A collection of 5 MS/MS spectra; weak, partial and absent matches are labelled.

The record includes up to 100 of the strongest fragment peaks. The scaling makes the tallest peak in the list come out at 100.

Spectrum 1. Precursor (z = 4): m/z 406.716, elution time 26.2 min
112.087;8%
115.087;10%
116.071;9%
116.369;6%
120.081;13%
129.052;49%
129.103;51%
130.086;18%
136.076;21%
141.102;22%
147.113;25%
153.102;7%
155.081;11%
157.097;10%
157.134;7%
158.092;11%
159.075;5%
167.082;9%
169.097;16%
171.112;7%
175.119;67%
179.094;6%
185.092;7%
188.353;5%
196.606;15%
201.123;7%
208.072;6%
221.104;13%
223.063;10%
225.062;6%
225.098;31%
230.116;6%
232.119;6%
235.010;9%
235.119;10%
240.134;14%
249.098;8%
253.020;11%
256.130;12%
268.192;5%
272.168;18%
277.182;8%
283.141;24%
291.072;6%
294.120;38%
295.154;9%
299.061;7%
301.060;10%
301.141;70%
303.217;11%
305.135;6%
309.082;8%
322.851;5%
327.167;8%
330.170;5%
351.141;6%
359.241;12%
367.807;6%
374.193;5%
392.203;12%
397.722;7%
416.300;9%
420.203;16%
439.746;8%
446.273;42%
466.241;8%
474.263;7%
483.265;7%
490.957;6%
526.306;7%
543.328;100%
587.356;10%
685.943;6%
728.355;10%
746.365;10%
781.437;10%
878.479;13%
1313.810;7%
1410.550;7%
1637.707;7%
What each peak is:
- 175.119: y(1) +R
- 359.241: y(3) +AI
- 446.273: y(4) +S
- 543.328: y(5) +P
- 272.168: y(5)^2
- 781.437: y(7) +TH
- 878.479: y(8) +P
- 439.746: y(8)^2
- 483.265: y(9)^2 +S
- 155.081: b(2) +PG
- 283.141: b(3) +Q
- 420.203: b(4) +H
- 330.170: b(7)^2 +PAA
- 746.365: b(8) +S
- 158.092: y(1)-NH3
- 526.306: y(5)-NH3
- 474.263: y(9)-H2O^2
- 728.355: b(8)-H2O
- 392.203: a(4)
- 230.116: int(AAS)
- 240.134: int(PAA)
- 256.130: int(ASP)
- 327.167: int(PAAS)
- 112.087: imm R-NH3
Peptide call: PGQHPAASPTHPSAIR
P(correct): 0.99
Lower-ranked matches: nothing close

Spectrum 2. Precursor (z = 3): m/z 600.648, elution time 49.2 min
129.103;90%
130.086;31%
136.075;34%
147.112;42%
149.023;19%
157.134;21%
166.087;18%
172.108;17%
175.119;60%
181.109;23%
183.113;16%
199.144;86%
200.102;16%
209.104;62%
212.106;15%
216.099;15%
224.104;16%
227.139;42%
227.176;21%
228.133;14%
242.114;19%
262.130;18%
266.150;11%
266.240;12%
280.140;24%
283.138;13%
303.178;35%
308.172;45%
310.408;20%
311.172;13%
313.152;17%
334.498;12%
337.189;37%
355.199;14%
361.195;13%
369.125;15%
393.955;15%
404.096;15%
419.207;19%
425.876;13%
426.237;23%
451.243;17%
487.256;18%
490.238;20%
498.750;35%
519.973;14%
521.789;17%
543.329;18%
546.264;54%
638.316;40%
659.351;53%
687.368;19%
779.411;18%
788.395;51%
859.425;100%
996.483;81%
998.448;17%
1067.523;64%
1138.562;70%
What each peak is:
- 175.119: y(1) +R
- 303.178: y(3) +AG
- 546.264: y(5) +NE
- 659.351: y(6) +I
- 788.395: y(7) +E
- 859.425: y(8) +A
- 996.483: y(9) +H
- 498.750: y(9)^2
- 1067.523: y(10) +A
- 1138.562: y(11) +A
- 638.316: y(12)^2 +H
- 227.139: b(2) +[Delta:H(2)C(2)]-IS
- 355.199: b(3) +Q
- 426.237: b(4) +A
- 490.238: y(9)-NH3^2
- 337.189: b(3)-H2O
- 199.144: a(2)
- 172.108: int(QA-CO)
- 181.109: int(HA-CO)
- 200.102: int(QA)
- 209.104: int(HA)
- 216.099: int(SQ)
- 228.133: int(IN)
- 280.140: int(HAA)
- 308.172: int(AVH)
Peptide call: [Delta:H(2)C(2)]-ISQAVHAAHAEINEAGR
P(correct): 0.90
Lower-ranked matches: nothing close

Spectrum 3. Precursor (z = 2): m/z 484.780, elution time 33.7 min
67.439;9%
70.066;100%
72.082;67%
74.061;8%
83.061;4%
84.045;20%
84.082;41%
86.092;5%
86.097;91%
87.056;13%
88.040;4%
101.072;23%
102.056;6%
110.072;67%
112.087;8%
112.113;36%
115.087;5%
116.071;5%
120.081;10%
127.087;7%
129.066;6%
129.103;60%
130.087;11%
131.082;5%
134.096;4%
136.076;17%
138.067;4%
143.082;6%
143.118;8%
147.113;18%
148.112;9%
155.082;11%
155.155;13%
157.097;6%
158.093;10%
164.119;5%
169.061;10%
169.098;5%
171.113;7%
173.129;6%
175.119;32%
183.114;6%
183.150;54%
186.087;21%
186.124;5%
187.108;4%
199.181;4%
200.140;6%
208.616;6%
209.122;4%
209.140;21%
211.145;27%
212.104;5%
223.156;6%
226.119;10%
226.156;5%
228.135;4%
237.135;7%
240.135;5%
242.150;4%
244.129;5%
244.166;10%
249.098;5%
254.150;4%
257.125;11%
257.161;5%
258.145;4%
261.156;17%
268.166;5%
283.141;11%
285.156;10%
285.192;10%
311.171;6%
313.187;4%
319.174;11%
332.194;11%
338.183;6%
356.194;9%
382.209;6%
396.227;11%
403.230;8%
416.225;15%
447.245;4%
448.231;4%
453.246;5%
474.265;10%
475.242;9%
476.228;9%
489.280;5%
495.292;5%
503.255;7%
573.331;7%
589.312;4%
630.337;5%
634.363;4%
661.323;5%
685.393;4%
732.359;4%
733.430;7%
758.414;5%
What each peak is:
- 147.113: y(1) +K
- 261.156: y(2) +N
- 332.194: y(3) +A
- 403.230: y(4) +A
- 474.265: y(5) +A
- 573.331: y(6) +V
- 758.414: y(8) +GQ
- 211.145: b(2) +[Delta:H(2)C(2)]-IA
- 268.166: b(3) +G
- 396.227: b(4) +Q
- 495.292: b(5) +V
- 129.103: y(1)-H2O
- 130.087: y(1)-NH3
- 244.129: y(2)-NH3
- 112.113: a(1)
- 183.150: a(2)
- 242.150: int(VAA)
- 257.125: int(AGQ)
- 285.156: int(GQV)
- 313.187: int(VAAA)
- 356.194: int(AGQV)
- 72.082: imm V
- 84.045: imm Q-NH3
- 84.082: imm K-NH3
- 86.097: imm L/I
- 87.056: imm N
- 101.072: imm Q
Peptide call: [Delta:H(2)C(2)]-IAGQVAAANK
P(correct): 0.75
Lower-ranked matches: nothing close

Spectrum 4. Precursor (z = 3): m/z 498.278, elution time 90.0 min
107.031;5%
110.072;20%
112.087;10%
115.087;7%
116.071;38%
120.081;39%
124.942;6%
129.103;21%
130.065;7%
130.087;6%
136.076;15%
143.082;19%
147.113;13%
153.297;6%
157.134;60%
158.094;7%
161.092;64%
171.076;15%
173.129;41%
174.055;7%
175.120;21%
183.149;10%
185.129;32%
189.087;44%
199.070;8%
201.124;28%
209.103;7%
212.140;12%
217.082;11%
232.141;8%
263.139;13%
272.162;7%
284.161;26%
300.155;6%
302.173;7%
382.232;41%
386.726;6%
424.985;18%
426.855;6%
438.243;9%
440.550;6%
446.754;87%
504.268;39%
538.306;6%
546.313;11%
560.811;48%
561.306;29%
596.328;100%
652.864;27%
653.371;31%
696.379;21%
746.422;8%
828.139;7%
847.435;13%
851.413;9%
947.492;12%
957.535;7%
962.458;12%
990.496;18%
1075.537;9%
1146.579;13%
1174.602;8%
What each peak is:
- 175.120: y(1) +R
- 232.141: y(2) +G
- 382.232: y(6)^2
- 446.754: y(7)^2 +E
- 504.268: y(8)^2 +D
- 560.811: y(9)^2 +L
- 596.328: y(10)^2 +A
- 652.864: y(11)^2 +L
- 696.379: y(12)^2 +S
- 189.087: b(2) +TS
- 302.173: b(3) +L
- 158.094: y(1)-NH3
- 546.313: y(4)-NH3
- 746.422: y(6)-NH3
- 438.243: y(7)-NH3^2
- 990.496: y(8)-NH3
- 171.076: b(2)-H2O
- 284.161: b(3)-H2O
- 161.092: a(2)
- 157.134: int(LA-CO)
- 173.129: int(SL-CO)
- 185.129: int(LA)
- 199.070: int(ES-H2O)
- 201.124: int(SL)
- 217.082: int(ES)
- 272.162: int(SLA)
- 300.155: int(ALD)
- 112.087: imm R-NH3
- 120.081: imm F
- 653.371: y(11)^2+i
Peptide call: TSLALDESLFR[Dimethyl]GR
P(correct): 0.85
Lower-ranked matches: nothing close

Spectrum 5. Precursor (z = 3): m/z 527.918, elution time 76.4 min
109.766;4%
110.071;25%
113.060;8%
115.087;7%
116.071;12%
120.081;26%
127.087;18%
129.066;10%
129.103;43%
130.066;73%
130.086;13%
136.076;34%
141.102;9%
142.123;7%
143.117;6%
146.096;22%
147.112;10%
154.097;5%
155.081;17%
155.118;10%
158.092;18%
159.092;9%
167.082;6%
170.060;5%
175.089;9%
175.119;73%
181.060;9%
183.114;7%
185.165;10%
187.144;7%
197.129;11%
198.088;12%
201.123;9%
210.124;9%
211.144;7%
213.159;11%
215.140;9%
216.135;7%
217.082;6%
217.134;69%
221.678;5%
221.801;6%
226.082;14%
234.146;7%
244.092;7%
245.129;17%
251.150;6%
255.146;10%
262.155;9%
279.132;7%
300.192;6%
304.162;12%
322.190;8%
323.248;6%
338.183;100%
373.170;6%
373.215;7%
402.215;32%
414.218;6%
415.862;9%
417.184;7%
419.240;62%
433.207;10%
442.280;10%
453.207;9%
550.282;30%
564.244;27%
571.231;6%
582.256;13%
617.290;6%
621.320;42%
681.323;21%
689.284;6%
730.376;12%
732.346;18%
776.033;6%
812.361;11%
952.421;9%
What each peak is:
- 175.119: y(1) +R
- 322.190: y(2) +F
- 419.240: y(3) +P
- 210.124: y(3)^2
- 550.282: y(4) +M
- 621.320: y(5) +A
- 245.129: b(2) +[Delta:H(2)C(2)]-AF
- 617.290: b(5) +KDE
- 417.184: b(7)^2 +DT
- 582.256: b(10)^2 +QAM
- 158.092: y(1)-NH3
- 402.215: y(3)-NH3
- 732.346: y(6)-NH3
- 217.134: a(2)
- 373.170: int(KDE)
- 120.081: imm F
Peptide call: [Delta:H(2)C(2)]-AFKDEDTQAMPFR
P(correct): 0.85
Lower-ranked matches: nothing close

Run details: The sample is from Homo sapiens. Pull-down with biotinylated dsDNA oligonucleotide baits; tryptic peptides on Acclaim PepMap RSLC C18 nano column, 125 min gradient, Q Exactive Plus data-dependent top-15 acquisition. Protease for the digest: trypsin. MS2 fragmentation method: HCD.